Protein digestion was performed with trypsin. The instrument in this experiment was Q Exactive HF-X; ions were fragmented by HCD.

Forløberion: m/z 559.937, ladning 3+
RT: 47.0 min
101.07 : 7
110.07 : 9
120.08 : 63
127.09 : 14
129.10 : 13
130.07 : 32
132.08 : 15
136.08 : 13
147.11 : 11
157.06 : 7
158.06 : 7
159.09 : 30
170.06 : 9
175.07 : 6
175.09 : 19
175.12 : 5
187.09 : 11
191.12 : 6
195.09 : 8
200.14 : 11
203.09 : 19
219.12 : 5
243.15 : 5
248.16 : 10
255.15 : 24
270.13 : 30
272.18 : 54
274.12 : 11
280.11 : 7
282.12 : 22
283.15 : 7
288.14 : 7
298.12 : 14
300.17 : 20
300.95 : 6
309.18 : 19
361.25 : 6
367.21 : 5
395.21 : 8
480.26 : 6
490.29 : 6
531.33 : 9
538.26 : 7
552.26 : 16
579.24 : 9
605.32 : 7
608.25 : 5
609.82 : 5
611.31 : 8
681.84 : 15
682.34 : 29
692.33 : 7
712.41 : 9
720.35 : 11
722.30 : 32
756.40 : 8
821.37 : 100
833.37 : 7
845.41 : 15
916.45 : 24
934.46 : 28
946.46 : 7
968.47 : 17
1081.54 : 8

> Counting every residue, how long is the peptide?
Number of residues: 14.

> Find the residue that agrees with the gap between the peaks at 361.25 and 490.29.
The residue mass of glutamate (E) is 129.04, which matches the gap of 129.04.

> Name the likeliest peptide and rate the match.
EWSGHIFTDDELTK
Assignment confidence: 99%

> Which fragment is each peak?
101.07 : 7 [?]
110.07 : 9 [immonium H]
120.08 : 63 [immonium F]
127.09 : 14 [?]
129.10 : 13 [y1-H2O]
130.07 : 32 [?]
132.08 : 15 [?]
136.08 : 13 [?]
147.11 : 11 [y1]
157.06 : 7 [?]
158.06 : 7 [?]
159.09 : 30 [immonium W]
170.06 : 9 [?]
175.07 : 6 [?]
175.09 : 19 [?]
175.12 : 5 [?]
187.09 : 11 [?]
191.12 : 6 [?]
195.09 : 8 [?]
200.14 : 11 [?]
203.09 : 19 [?]
219.12 : 5 [?]
243.15 : 5 [?]
248.16 : 10 [y2]
255.15 : 24 [?]
270.13 : 30 [?]
272.18 : 54 [?]
274.12 : 11 [?]
280.11 : 7 [?]
282.12 : 22 [internal-SGH]
283.15 : 7 [?]
288.14 : 7 [a2]
298.12 : 14 [b2-H2O]
300.17 : 20 [?]
300.95 : 6 [?]
309.18 : 19 [?]
361.25 : 6 [y3]
367.21 : 5 [?]
395.21 : 8 [internal-SGHI]
480.26 : 6 [?]
490.29 : 6 [y4]
531.33 : 9 [?]
538.26 : 7 [?]
552.26 : 16 [?]
579.24 : 9 [b5-H2O]
605.32 : 7 [y5]
608.25 : 5 [?]
609.82 : 5 [y10^2]
611.31 : 8 [?]
681.84 : 15 [y12^2]
682.34 : 29 [?]
692.33 : 7 [b6-H2O]
712.41 : 9 [?]
720.35 : 11 [y6]
722.30 : 32 [?]
756.40 : 8 [?]
821.37 : 100 [?]
833.37 : 7 [?]
845.41 : 15 [?]
916.45 : 24 [?]
934.46 : 28 [?]
946.46 : 7 [?]
968.47 : 17 [y8]
1081.54 : 8 [?]
Probable second peptide in the scan: AMAYAMFASR/2 at m/z 559.77, with 175.12 = y1; 203.09 = b2; 274.12 = b3; 480.26 = y4; 682.34 = y6; 845.41 = y7; 916.45 = y8